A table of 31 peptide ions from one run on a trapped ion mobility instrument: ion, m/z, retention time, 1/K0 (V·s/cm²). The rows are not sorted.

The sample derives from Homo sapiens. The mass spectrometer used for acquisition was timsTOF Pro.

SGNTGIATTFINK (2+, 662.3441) RT 46.9 min; 1/K0 = 0.962
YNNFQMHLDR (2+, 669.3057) RT 38.0 min; 1/K0 = 0.950
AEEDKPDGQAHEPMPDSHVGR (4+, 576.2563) RT 24.4 min; 1/K0 = 0.881
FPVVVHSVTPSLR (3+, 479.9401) RT 54.9 min; 1/K0 = 0.826
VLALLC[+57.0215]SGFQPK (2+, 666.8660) RT 68.5 min; 1/K0 = 0.972
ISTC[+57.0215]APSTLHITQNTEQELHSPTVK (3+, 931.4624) RT 50.2 min; 1/K0 = 1.132
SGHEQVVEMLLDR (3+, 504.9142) RT 59.5 min; 1/K0 = 0.775
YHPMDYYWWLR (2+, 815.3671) RT 75.5 min; 1/K0 = 1.059
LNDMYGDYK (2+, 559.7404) RT 35.2 min; 1/K0 = 0.880
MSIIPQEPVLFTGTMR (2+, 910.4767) RT 87.6 min; 1/K0 = 1.115
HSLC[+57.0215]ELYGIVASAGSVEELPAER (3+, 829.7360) RT 84.0 min; 1/K0 = 0.940
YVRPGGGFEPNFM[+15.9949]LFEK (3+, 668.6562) RT 69.6 min; 1/K0 = 0.898
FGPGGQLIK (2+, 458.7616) RT 42.3 min; 1/K0 = 0.810
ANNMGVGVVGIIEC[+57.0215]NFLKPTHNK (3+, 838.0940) RT 81.2 min; 1/K0 = 1.054
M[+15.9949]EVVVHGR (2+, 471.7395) RT 10.8 min; 1/K0 = 0.809
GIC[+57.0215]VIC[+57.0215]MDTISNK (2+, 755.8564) RT 60.5 min; 1/K0 = 1.037
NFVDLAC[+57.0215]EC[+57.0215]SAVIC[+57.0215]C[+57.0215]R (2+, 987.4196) RT 69.0 min; 1/K0 = 1.159
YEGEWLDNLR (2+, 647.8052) RT 61.3 min; 1/K0 = 0.958
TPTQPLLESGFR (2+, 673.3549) RT 53.5 min; 1/K0 = 0.954
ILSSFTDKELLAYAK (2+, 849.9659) RT 66.2 min; 1/K0 = 1.189
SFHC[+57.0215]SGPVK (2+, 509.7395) RT 14.4 min; 1/K0 = 0.828
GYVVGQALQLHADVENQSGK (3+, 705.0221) RT 53.9 min; 1/K0 = 0.907
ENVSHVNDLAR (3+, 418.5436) RT 24.2 min; 1/K0 = 0.773
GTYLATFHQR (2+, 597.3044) RT 31.8 min; 1/K0 = 0.945
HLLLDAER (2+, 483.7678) RT 32.4 min; 1/K0 = 0.879
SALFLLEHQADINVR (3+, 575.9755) RT 67.5 min; 1/K0 = 0.847
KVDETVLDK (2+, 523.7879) RT 23.3 min; 1/K0 = 0.860
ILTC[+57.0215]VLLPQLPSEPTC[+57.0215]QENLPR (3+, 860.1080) RT 86.4 min; 1/K0 = 0.955
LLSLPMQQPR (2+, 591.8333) RT 56.8 min; 1/K0 = 0.912
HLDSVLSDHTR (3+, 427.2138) RT 25.3 min; 1/K0 = 0.775
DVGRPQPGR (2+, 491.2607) RT 12.7 min; 1/K0 = 0.841